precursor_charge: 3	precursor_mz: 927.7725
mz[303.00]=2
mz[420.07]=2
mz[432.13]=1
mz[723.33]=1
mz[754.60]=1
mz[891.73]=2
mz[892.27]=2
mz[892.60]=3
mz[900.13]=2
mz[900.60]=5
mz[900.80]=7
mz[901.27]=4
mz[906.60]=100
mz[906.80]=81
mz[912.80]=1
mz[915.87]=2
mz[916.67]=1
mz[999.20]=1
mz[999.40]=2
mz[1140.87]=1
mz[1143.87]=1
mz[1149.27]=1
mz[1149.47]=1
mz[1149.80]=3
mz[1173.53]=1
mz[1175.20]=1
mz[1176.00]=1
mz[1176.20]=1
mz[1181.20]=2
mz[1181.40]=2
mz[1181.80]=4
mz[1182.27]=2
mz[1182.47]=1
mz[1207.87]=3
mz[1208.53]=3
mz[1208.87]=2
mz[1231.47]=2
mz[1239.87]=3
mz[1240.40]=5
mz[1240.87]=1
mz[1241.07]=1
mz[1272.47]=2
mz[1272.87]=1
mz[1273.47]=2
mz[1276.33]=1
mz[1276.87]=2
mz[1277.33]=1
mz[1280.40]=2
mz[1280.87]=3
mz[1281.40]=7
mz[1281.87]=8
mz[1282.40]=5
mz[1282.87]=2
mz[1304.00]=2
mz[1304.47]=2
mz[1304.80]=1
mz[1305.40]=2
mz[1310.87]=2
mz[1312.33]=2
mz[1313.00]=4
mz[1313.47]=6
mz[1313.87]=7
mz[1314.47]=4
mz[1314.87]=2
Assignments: no ion series assigned
Putative peptide: none found
Precursor neutral mass: 2780.296 Da

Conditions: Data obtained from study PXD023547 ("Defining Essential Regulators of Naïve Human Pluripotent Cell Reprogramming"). The sample was sourced from Homo sapiens. Sample conditions: material: pluripotent stem cell chromatin; extract: anti-PCGF3+5 chromatin immunoprecipitation (RIME). Proteins were proteolysed with trypsin. Measured on Orbitrap Fusion Lumos (CID). Low-resolution MS/MS; allow 0.5 m/z on fragment masses.